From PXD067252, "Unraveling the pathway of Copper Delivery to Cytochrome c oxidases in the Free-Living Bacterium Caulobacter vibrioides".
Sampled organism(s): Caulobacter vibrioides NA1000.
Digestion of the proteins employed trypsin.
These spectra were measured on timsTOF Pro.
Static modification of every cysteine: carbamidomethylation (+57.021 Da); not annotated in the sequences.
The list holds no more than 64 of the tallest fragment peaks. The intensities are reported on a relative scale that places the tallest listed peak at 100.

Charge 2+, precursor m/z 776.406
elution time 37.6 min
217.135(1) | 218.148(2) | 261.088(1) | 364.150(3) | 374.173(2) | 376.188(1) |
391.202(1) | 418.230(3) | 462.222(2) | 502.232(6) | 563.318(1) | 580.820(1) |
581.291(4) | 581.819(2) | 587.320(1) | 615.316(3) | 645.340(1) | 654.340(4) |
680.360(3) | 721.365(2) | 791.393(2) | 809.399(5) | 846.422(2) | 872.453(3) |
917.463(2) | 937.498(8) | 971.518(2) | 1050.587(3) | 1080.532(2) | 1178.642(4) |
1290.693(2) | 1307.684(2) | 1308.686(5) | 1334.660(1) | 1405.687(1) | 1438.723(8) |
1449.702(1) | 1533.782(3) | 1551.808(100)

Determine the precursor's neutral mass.
The expression (m/z − 1.00728) × 2 evaluates to 1550.797 Da.

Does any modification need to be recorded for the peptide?
No, none.

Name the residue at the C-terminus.
K, lysine.

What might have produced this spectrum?
IMEQIKEVYAEAK [very high, 99%]

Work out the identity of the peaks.
mz,ion
1551.81,p
937.50,y8
1438.72,y12
502.23,b4
809.40,y7
581.29,y5
1178.64,y10
654.34,y11²⁺
1050.59,y9
418.23,y4
615.32,b5
872.45,b7
364.15,int(YAE)
680.36,y6
374.17,b3
791.39,y7-H2O
1307.68,y11
218.15,y2
971.52,b8
587.32,a5
645.34,y11-H2O²⁺
217.14,a2
1405.69,b12
1334.66,b11
580.82,y10-H2O²⁺

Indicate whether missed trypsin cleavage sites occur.
Yes; the enzyme missed 1, after K6.

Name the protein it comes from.
UPF0335 protein CCNA_03428 (CCNA_03428, B8H4R9), residues 37 to 49.

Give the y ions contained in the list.
y2, y4, y5, y6, y7, y8, y9, y10, y11 and y12.